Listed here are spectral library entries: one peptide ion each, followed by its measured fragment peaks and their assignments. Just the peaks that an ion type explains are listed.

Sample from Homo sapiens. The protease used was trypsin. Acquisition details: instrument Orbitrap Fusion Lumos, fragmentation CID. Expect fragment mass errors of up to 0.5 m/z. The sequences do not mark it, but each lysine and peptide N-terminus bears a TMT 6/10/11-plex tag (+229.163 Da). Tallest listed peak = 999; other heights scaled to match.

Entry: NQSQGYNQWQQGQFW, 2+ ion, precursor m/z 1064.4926
352.06	340 <y2>
665.21	426 <y5>
687.28	654 <b4>
793.26	633 <y6>
889.25	525 <b6-H2O>
907.34	999 <b6>
908.33	698 <b6 isotope>
979.24	447 <y7>
1021.37	548 <b7>
1149.36	679 <b8>
1335.44	638 <b9>
1463.55	608 <b10>
1591.60	457 <b11>
How sure: 0.99

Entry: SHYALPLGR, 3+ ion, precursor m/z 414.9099
213.93	21 <y2-H2O>
221.92	128 <y4²⁺>
309.25	288 <b3²⁺>
344.69	999 <b4²⁺>
395.10	61 <y7²⁺>
401.23	586 <b5²⁺>
442.13	701 <y4>
443.10	120 <y4 isotope>
454.10	251 <b2>
455.07	38 <b2 isotope>
555.19	217 <y5>
556.22	35 <y5 isotope>
617.10	21 <b3>
626.18	136 <y6>
627.19	39 <y6 isotope>
688.16	81 <b4>
689.12	19 <b4 isotope>
801.27	47 <b5>
How sure: 0.99

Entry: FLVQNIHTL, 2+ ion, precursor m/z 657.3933
352.13	64 <y3-H2O>
370.07	53 <y3>
490.21	13 <b2>
541.31	369 <b7²⁺>
589.27	28 <b3>
591.83	442 <b8²⁺>
648.41	999 <precursor-H2O²⁺>
717.34	26 <b4>
831.36	80 <b5>
832.42	18 <b5 isotope>
944.46	285 <b6>
945.57	64 <b6 isotope>
1081.56	13 <b7>
How sure: 0.99

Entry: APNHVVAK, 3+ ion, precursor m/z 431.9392
325.24	828 <b4²⁺>
366.21	129 <b5-NH3²⁺ or b5-H2O²⁺>
374.65	999 <b5²⁺>
376.08	75 <y1>
424.14	233 <b6²⁺>
426.09	105 <precursor-H2O³⁺>
447.15	263 <y2>
448.20	36 <y2 isotope>
459.70	68 <b7²⁺>
512.16	66 <b3>
513.17	16 <b3 isotope>
546.18	819 <y3>
547.23	136 <y3 isotope>
632.15	34 <b4-NH3>
645.27	61 <y4>
646.35	15 <y4 isotope>
649.20	87 <b4>
650.26	20 <b4 isotope>
How sure: 0.99

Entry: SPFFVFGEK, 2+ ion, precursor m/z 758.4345
289.18	132 <a1>
317.13	368 <b1>
376.10	250 <y1>
505.17	54 <y2>
533.17	64 <a3>
561.17	133 <b3>
562.16	449 <y3>
563.17	75 <y3 isotope>
600.18	122 <y8²⁺>
680.17	182 <a4>
708.28	307 <b4>
709.26	751 <y4>
710.28	149 <y4 isotope>
749.45	518 <precursor-H2O²⁺>
779.24	63 <a5>
807.32	313 <b5>
808.34	350 <y5>
809.34	52 <y5 isotope>
954.37	199 <b6>
955.38	252 <y6>
956.39	56 <y6 isotope>
1199.55	999 <y8>
1200.65	354 <y8 isotope>
How sure: 0.99